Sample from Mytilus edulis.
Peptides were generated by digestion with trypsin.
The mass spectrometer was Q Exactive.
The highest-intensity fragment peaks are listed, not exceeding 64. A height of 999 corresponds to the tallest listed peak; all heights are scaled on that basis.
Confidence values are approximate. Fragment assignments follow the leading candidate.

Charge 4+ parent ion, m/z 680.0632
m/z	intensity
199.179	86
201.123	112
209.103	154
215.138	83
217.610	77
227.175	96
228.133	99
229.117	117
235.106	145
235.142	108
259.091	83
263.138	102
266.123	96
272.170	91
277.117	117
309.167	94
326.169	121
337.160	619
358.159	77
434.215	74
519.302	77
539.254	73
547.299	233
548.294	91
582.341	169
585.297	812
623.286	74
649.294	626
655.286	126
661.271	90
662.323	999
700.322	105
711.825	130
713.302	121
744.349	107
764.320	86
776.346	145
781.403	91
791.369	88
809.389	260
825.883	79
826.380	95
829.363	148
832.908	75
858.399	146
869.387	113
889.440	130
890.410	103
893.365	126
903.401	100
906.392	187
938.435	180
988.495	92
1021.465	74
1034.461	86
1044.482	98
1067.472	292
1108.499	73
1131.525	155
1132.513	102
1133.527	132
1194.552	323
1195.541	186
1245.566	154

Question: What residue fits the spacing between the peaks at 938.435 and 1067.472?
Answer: Delta = 129.037; match: glutamate (E) (residue mass 129.043).

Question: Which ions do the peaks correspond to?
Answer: 649.294 is y5+; 764.320 is y6+ +D; 893.365 is y7+ +E; 1021.465 is y8+ +K; 1108.499 is y9+ +S; 655.286 is y11++ +NS; 711.825 is y12++ +I; 776.346 is y13++ +E; 825.883 is y14++ +V; 890.410 is y15++ +E; 209.103 is b2+ +HA; 266.123 is b3+ +G; 337.160 is b4+ +A; 434.215 is b5+ +P; 217.610 is b5++; 547.299 is b6+ +I; 662.323 is b7+ +D; 809.389 is b8+ +F; 938.435 is b9+ +E; 1067.472 is b10+ +E; 585.297 is y5-CH4SO+; 700.322 is y6-CH4SO+; 829.363 is y7-CH4SO+; 1131.525 is y10-CH4SO+; 1245.566 is y11-CH4SO+; 623.286 is y11-CH4SO++; 744.349 is y13-CH4SO++; 858.399 is y15-CH4SO++; 791.369 is b8-H2O+; 309.167 is a4+; 519.302 is a6+; 201.123 is internal ID-CO; 228.133 is internal IN; 229.117 is internal ID; 259.091 is internal EE; 277.117 is internal FE; 326.169 is internal PID; 358.159 is internal EEV; 826.380 is y14++ 13C

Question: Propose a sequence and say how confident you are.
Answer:
1. HAGAPIDFEEVEINSSKEDPETM[Oxidation]R | very strong